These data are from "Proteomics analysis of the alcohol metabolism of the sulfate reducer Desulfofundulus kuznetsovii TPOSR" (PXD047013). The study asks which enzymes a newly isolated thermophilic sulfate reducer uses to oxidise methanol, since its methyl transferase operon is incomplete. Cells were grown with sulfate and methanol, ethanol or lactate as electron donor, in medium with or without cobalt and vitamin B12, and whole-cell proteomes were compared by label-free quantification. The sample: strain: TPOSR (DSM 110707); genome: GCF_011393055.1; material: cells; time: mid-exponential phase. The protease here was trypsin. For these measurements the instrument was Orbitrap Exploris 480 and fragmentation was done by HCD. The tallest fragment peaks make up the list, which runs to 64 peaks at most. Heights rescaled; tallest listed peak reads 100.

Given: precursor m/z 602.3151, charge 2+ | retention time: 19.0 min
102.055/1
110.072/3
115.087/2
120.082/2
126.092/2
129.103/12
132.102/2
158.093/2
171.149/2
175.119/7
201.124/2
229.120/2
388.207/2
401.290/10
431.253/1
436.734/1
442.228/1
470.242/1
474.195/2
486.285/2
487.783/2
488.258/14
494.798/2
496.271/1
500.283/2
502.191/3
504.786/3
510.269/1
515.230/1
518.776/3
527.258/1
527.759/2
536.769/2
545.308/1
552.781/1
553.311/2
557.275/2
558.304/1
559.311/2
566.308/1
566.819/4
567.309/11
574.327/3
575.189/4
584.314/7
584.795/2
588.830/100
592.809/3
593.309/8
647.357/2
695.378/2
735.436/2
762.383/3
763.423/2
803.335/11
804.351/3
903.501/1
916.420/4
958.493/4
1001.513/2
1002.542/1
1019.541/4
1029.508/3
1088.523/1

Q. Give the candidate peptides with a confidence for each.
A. VEGRDMDLLR
Reliability: secure

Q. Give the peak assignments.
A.
175.119,y(1)
401.290,y(3)
647.357,y(5)
762.383,y(6)
488.258,y(8)^2+
552.781,y(9)^2+
229.120,b(2)
557.275,b(5)
803.335,b(7)
916.420,b(8)
1029.508,b(9)
158.093,y(1)-NH3
958.493,y(8)-NH3
201.124,a(2)
1001.513,a(9)
593.309,p-H2O^2+
102.055,immonium E